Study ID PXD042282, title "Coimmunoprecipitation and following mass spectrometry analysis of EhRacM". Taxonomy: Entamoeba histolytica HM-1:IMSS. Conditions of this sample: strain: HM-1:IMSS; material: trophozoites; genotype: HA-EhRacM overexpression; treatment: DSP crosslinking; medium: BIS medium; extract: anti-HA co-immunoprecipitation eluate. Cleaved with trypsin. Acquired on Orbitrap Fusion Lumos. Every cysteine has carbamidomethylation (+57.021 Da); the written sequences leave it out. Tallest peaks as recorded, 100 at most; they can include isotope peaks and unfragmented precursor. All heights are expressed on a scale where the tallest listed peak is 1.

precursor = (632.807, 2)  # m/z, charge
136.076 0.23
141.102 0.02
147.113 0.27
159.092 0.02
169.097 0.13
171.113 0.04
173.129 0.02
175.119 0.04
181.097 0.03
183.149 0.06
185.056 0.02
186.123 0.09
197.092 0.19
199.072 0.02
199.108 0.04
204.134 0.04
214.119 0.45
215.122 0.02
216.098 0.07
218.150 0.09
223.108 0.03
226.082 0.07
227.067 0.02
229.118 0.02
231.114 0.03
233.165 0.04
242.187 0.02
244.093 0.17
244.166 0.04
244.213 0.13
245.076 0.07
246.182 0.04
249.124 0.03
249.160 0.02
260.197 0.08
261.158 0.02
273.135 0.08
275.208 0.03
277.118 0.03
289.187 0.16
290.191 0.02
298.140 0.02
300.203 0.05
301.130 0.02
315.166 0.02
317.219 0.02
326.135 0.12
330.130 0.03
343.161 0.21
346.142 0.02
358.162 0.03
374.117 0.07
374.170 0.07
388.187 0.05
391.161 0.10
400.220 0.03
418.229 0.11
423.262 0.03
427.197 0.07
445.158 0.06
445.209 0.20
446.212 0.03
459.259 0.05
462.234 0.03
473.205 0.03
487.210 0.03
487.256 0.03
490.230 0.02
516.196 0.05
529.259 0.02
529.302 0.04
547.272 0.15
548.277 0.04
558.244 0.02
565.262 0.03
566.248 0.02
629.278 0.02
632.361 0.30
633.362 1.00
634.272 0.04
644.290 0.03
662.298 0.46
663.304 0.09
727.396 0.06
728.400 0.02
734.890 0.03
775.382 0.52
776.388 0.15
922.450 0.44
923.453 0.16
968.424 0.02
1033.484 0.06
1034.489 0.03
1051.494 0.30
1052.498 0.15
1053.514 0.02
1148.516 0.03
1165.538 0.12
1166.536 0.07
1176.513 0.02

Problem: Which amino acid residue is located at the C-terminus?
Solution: Lysine (K).

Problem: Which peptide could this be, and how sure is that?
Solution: VNEFIDEEAAK [99%]

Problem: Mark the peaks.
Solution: 147.113 -> y1; 218.150 -> y2; 289.187 -> y3; 418.229 -> y4; 547.272 -> y5; 662.298 -> y6; 775.382 -> y7; 922.450 -> y8; 1051.494 -> y9; 1165.538 -> y10; 214.119 -> b2; 343.161 -> b3; 490.230 -> b4; 400.220 -> y4-H2O; 529.259 -> y5-H2O; 644.290 -> y6-H2O; 1033.484 -> y9-H2O; 1148.516 -> y10-NH3; 197.092 -> b2-NH3; 326.135 -> b3-NH3; 473.205 -> b4-NH3; 186.123 -> a2; 315.166 -> a3; 462.234 -> a4; 216.098 -> internal-NE-CO; 226.082 -> internal-NE-H2O; 227.067 -> internal-DE-H2O; 229.118 -> internal-ID; 233.165 -> internal-FI-CO; 244.093 -> internal-NE; 245.076 -> internal-DE; 249.124 -> internal-EF-CO; 261.158 -> internal-FI; 277.118 -> internal-EF; 330.130 -> internal-EEA; 358.162 -> internal-IDE; 374.117 -> internal-DEE; 391.161 -> internal-NEF; 445.158 -> internal-DEEA; 215.122 -> b2+i; 290.191 -> y3+i; 548.277 -> y5+i; 663.304 -> y6+i; 776.388 -> y7+i; 923.453 -> y8+i; 1034.489 -> y9-H2O+i; 1052.498 -> y9+i; 1166.536 -> y10+i

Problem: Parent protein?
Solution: Peptidase, putative (EHI_175020, C4LZM7), residues 88 to 98.

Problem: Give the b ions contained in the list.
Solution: b2, b3 and b4.